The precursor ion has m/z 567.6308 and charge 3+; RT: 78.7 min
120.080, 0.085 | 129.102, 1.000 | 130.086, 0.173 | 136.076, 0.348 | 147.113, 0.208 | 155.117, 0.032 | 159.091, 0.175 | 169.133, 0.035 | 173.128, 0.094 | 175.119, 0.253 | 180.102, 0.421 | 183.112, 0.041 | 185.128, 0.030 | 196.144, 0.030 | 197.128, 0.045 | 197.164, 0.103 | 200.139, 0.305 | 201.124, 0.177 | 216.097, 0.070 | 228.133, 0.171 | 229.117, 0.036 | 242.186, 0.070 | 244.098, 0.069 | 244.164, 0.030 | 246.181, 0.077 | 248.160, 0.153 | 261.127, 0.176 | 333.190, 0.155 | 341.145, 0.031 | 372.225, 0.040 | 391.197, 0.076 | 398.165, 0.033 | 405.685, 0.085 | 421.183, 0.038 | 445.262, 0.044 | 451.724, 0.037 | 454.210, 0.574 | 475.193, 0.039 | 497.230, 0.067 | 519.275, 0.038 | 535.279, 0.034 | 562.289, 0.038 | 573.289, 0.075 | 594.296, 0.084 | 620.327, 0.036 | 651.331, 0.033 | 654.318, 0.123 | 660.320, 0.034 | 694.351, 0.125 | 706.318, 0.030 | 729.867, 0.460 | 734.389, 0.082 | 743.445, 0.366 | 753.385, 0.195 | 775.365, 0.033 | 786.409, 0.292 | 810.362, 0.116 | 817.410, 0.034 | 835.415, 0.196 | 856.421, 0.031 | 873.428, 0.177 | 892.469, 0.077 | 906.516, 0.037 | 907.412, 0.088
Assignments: 147.113 = y1, 248.160 = y2, 519.275 = y5, 620.327 = y6, 835.415 = y8, 654.318 = b6, 753.385 = b7, 129.102 = y1-18, 130.086 = y1-17, 817.410 = y8-18, 120.080 = b2-18(2+)
Best candidate: KQPADNVITNTGVDTK
Confidence: strong
Error: -2.1 ppm; Bond coverage: 7 of 15; Measured neutral mass: 1699.871 Da

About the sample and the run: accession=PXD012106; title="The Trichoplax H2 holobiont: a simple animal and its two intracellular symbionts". The biological source of the sample is Trichoplax sp. H2. Experimental condition: material: whole animals. Protein digestion was performed with trypsin. Precursors were fragmented using HCD; instrument: Q Exactive.